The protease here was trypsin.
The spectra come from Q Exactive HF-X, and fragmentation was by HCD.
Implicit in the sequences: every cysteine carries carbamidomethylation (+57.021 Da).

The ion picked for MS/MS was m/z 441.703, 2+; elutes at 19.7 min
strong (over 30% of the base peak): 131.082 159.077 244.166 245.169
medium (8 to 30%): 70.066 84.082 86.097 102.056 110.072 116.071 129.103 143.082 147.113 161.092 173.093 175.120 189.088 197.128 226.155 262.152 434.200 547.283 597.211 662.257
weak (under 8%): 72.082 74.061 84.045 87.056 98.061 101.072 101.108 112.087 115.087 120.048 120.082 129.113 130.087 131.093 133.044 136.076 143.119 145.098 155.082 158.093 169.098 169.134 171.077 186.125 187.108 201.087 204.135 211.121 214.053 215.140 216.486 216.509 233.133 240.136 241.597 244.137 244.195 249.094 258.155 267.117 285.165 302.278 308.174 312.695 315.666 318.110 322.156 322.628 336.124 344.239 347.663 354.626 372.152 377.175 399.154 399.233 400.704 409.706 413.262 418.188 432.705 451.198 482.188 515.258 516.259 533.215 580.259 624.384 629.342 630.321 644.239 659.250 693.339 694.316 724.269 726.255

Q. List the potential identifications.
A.
- STM[+15.9949]IGN[+0.9840]SR (very high)

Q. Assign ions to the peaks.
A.
175.120  y1
262.152  y2
377.175  y3
434.200  y4
547.283  y5
694.316  y6
347.663  y6^2+
189.088  b2
336.124  b3
158.093  y1-NH3
630.321  y6-CH4SO
315.666  y6-CH4SO^2+
171.077  b2-H2O
318.110  b3-H2O
161.092  a2
409.706  prec-CH4SO^2+
74.061  immonium T
86.097  immonium L/I
112.087  immonium R-NH3
129.113  immonium R

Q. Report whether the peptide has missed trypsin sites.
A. None were missed.

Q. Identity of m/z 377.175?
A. That's y3 at m/z 377.175, in other words the last 3 residues (NSR), charge 1+.